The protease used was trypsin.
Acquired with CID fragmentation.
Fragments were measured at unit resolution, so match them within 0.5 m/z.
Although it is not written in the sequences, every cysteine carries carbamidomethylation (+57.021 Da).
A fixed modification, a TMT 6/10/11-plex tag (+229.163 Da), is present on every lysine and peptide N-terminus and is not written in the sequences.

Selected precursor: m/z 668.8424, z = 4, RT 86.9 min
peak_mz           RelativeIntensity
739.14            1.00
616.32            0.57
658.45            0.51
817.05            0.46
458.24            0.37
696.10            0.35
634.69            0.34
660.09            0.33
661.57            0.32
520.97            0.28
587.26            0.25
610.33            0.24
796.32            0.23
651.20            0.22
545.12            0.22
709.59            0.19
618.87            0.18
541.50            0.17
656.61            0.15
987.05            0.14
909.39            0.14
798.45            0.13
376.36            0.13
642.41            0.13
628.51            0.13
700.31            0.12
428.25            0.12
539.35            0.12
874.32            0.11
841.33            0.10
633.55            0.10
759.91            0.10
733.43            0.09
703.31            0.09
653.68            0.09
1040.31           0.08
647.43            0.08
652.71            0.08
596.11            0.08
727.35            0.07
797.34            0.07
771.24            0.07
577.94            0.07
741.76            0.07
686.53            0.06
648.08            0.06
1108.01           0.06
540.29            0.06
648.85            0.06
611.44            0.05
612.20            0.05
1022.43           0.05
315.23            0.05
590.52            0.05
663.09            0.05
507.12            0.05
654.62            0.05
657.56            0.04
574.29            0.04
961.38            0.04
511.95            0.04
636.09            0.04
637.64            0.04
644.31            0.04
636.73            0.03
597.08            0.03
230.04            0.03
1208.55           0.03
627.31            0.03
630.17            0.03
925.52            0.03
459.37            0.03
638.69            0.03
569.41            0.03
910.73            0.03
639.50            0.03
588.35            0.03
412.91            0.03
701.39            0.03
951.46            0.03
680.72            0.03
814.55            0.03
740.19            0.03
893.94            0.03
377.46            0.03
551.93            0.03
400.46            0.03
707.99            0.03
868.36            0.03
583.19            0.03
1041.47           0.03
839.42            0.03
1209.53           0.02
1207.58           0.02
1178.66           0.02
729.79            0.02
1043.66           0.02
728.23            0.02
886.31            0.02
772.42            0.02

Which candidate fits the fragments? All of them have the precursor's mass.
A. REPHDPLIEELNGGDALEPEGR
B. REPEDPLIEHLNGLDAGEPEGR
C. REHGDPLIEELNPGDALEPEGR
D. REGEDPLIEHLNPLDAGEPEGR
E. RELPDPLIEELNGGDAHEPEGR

Answer: C

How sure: almost certain, 99%
Fragment assignments: 458.24 (y4) | 459.37 (y4 isotope) | 520.97 (y10++) | 545.12 (b12+++) | 577.94 (y11++) | 587.26 (y5) | 588.35 (y5 isotope) | 634.69 (y12++ or b15+++) | 658.45 (b16+++) | 696.10 (b17+++) | 700.31 (y6) | 701.39 (y6 isotope) | 703.31 (b10++) | 709.59 (b4) | 739.14 (b18+++) | 759.91 (b11++) | 817.05 (b12++) | 886.31 (y8) | 987.05 (b16++) | 1040.31 (y10) | 1041.47 (y10 isotope) | 1043.66 (b17++)